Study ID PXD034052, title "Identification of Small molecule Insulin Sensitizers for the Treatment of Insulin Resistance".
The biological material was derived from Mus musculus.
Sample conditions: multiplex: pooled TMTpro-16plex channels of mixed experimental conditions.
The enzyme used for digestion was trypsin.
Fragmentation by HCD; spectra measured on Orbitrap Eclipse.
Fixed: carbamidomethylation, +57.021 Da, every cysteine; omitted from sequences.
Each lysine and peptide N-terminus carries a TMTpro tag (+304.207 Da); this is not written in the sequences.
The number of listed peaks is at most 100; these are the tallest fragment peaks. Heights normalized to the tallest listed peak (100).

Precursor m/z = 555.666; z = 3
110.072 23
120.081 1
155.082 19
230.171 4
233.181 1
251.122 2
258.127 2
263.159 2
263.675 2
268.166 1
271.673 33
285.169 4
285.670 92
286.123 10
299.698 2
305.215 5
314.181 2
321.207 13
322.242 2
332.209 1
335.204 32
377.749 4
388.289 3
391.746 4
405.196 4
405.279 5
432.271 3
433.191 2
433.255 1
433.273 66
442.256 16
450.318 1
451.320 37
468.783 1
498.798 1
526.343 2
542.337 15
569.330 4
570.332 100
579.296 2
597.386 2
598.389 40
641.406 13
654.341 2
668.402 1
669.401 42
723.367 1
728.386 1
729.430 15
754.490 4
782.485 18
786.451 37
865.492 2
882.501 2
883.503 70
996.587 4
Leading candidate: QHVIPGMFK
Chance of being right: 99%
Alternative assignments: none in contention
Elemental formula: C65[13C]14H127N15[15N]4O17S
Share of listed intensity explained: 87%
Species: Mus musculus
Fragment matches: Imm-H at 110.07 | Imm-F at 120.08 | internal PG at 155.08 | internal IPG at 268.17 | b2^2 at 285.67 | internal PGM at 286.12 | y2^2 at 299.70 | whole tag at 305.22 | b3^2 at 335.20 | b4^2 at 391.75 | a1 at 405.28 | internal PGMF at 433.19 | b1 at 433.27 | y5^2 at 442.26 | y1 at 451.32 | b6^2 at 468.78 | y6^2 at 498.80 | a2 at 542.34 | b2 at 570.33 | y2 at 598.39 | a3 at 641.41 | b3 at 669.40 | y3 at 729.43 | a4 at 754.49 | b4 at 782.49 | y4 at 786.45 | y5 at 883.50 | y6 at 996.59